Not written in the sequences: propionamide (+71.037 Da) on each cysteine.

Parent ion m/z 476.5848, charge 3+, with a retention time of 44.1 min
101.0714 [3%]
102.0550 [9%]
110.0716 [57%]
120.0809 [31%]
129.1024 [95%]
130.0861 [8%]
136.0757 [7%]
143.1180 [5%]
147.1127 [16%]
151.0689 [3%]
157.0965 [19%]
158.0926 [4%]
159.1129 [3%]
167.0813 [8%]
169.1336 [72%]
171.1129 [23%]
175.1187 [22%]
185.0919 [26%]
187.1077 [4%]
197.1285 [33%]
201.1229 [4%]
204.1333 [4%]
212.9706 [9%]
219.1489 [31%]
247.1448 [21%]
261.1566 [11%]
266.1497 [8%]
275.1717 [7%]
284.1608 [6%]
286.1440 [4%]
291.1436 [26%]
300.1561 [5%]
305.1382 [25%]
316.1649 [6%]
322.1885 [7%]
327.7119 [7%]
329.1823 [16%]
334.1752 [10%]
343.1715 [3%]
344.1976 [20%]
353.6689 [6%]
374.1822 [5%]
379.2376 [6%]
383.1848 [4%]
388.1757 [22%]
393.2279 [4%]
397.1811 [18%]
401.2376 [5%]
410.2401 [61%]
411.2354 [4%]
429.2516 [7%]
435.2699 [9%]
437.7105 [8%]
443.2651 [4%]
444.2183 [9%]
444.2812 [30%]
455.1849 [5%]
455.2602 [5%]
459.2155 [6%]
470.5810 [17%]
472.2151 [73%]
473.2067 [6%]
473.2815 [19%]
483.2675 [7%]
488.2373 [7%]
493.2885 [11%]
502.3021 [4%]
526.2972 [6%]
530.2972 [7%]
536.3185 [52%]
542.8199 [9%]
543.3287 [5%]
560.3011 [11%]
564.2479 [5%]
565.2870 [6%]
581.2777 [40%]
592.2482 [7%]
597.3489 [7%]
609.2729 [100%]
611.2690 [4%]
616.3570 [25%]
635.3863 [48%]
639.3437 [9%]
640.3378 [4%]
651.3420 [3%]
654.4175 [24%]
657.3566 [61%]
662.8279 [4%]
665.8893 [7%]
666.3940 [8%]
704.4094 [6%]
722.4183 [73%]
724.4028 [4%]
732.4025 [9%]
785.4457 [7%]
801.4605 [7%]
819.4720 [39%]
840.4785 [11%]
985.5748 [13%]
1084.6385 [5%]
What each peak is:
175.1187 → y1+ +R
322.1885 → y2+ +F
435.2699 → y3+ +L
536.3185 → y4+ +T
635.3863 → y5+ +V
722.4183 → y6+ +S
819.4720 → y7+ +P
410.2401 → y7++
343.1715 → b3+ +REG
472.2151 → b4+ +E
609.2729 → b5+ +H
305.1382 → b5++
353.6689 → b6++ +P
397.1811 → b7++ +S
158.0926 → y1-NH3+
704.4094 → y6-H2O+
801.4605 → y7-H2O+
401.2376 → y7-H2O++
455.1849 → b4-NH3+
592.2482 → b5-NH3+
388.1757 → b7-H2O++
437.7105 → b8-H2O++
488.2373 → b9-H2O++
444.2183 → a4+
581.2777 → a5+
470.5810 → p-H2O+++
157.0965 → PS-CO internal
159.1129 → SV-CO internal
167.0813 → PS-H2O internal
185.0919 → PS internal
187.1077 → SV internal
201.1229 → VT internal
266.1497 → PSV-H2O internal
284.1608 → PSV internal
102.0550 → Imm-E
110.0716 → Imm-H
120.0809 → Imm-F
Likeliest peptide: REGEHPSVTLFR
P(correct): 99%
Formula: C62H98N20O19; Calculated mass: 1426.7317 Da; Precursor error: +0.6 ppm; Matched intensity: 51%; Specificity: one end was not made by the enzyme; Residues whose order the peaks leave open: R1-G3

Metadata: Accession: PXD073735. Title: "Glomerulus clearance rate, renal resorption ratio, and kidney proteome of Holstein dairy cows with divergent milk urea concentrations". Taxon: Bos taurus. The sample: strain: German Holstein; material: kidney cortex and medulla; medium: total mixed ration, 15% crude protein. Digestion of the proteins employed trypsin. Instrument for these spectra: Q Exactive HF.